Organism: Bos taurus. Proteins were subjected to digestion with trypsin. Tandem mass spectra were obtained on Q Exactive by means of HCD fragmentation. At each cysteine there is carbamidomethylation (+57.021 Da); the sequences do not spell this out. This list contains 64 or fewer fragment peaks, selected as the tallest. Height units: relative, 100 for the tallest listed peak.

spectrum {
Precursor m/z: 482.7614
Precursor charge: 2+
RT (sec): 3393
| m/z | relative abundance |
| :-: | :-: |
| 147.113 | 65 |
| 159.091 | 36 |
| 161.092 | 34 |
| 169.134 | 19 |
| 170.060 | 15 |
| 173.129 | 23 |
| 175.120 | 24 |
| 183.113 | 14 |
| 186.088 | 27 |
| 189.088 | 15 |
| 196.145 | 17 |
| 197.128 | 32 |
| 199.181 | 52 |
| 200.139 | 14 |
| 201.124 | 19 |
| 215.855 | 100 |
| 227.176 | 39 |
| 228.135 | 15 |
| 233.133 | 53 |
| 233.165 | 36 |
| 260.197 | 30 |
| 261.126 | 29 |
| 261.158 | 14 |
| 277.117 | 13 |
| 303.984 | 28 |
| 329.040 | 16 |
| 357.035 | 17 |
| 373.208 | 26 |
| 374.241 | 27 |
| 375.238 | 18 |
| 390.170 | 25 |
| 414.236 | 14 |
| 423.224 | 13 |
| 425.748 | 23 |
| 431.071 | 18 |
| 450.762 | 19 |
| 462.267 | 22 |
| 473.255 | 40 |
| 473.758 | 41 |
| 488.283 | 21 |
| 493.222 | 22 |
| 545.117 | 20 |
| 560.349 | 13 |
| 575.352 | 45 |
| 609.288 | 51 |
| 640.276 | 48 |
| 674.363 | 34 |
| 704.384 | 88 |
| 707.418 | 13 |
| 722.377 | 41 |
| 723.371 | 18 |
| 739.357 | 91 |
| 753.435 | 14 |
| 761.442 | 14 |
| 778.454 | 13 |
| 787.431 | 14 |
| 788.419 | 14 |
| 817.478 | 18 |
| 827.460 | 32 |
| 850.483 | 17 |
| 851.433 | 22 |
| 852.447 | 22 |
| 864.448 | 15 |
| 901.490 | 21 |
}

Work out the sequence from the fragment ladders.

The precursor's neutral mass is 963.508 Da, given m/z 482.7614 and charge 2+.

We read the y series from the C-terminus, starting from water plus a proton (19.018):
y1 175.120: +156.102 = R
y3 375.238: +200.118 = a gap that may be L/I + S, or T + V (this step gives no order)
y4 462.267: +87.029 = S
y5 575.352: +113.085 = L/I
y7 817.478: +242.126 = a gap that may be E + L/I, or K + N (this step gives no order)
What is left from the last y ion to MH+: 147.04 = M(+15.99)

Start at 1.007 (a proton) and follow the b series from the N-terminus:
b2 261.126: +260.119 = a gap that may be L/I + M(+15.99), or P + Y (this step gives no order)
b3 390.170: +129.044 = E

Given the precursor mass, the b ion at 261.126 and the y ion at 817.478 break bonds that are 113.08 apart: L/I

Putting the steps together: M[Oxidation]LELS{200.118}R. This is not a full sequence. Read L as L or I.

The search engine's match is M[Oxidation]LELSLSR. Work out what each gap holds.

LS accounts for the 200.118 gap (calc. 200.116).
Peptide mass: 963.506 Da (calculated).

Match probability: 99%
Peak labels: 175.12 y(1) +R; 375.24 y(3) +LS; 462.27 y(4) +S; 575.35 y(5) +L; 817.48 y(7) +LE; 261.13 b(2) +M[Oxidation]L; 390.17 b(3) +E; 197.13 b(2)-CH4SO; 233.13 a(2); 450.76 precursor-CH4SO++; 473.76 precursor-H2O++